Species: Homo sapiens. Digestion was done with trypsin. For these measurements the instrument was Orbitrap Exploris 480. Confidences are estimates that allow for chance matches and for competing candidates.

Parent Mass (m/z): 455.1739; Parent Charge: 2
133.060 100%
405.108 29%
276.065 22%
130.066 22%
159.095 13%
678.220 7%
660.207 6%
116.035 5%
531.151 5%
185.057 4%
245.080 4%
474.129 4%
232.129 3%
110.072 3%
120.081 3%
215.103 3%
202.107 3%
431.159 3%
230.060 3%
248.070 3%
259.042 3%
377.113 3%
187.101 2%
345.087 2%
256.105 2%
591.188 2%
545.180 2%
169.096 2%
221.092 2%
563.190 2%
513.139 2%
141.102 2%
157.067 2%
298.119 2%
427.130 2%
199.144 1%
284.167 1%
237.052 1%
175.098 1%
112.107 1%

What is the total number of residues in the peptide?
Peptide length = 7 residues.

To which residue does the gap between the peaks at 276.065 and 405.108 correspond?
The peaks are 129.043 apart, matching glutamate (E) with residue mass 129.043.

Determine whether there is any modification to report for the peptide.
Yes, the following: carbamidomethylation on C1.

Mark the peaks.
y1 +N at 133.060, y2 +V at 232.129, b2 +C[Carbamidomethyl]D at 276.065, b3 +E at 405.108, b4 +W at 591.188, b5 +S at 678.220, y1-NH3 at 116.035, y2-NH3 at 215.103, b5-H2O at 660.207, a2 at 248.070, a3 at 377.113, a4 at 563.190, int DEW at 431.159

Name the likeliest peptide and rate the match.
C[Carbamidomethyl]DEWSVN (prob. 95%)

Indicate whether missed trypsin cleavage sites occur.
No.

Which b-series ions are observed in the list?
b2, b3, b4 and b5.